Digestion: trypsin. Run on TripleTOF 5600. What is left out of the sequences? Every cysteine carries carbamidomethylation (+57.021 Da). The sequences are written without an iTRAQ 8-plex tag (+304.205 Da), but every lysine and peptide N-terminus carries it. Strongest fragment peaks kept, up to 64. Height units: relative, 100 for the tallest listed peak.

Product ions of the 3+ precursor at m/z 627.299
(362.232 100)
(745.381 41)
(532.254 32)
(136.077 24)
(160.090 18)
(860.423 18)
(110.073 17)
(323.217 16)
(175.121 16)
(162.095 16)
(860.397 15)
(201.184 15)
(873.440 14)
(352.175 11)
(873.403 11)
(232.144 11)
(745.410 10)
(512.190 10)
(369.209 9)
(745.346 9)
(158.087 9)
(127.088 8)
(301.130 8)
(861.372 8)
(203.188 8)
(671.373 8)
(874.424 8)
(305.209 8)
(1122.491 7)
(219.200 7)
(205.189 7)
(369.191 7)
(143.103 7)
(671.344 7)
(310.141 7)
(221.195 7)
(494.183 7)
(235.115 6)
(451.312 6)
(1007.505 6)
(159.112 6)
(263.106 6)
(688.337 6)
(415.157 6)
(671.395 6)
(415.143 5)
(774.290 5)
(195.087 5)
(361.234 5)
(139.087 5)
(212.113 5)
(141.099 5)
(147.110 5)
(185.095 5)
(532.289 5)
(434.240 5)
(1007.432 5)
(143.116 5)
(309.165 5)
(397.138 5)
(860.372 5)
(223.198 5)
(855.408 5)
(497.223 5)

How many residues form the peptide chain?
Number of residues: 15.

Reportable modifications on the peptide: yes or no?
No, there is none to report.

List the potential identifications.
GPPDSDFDGGVYHGR
Confidence in the match: 99%

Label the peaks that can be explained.
immonium H (110.073) | immonium Y (136.077) | y1 (175.121) | y2 (232.144) | int. DF (263.106) | int. YH (301.130) | int. PPD (310.141) | y3-NH3 (352.175) | b1 (362.232) | y3 (369.209) | y4 (532.254) | y6-NH3 (671.344) | b4 (671.373) | y7 (745.381) | b6-H2O (855.408) | y8 (860.397) | b6 (873.440) | y10 (1122.491)

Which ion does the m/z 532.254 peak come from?
mz=532.254; ion=y4; description=the last 4 residues (YHGR), charge 1+

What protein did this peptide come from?
UBC core domain-containing protein (UBE2J1, A0ABI7XMY6), residues 47 to 61.

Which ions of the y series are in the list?
y1, y2, y3, y4, y7, y8 and y10.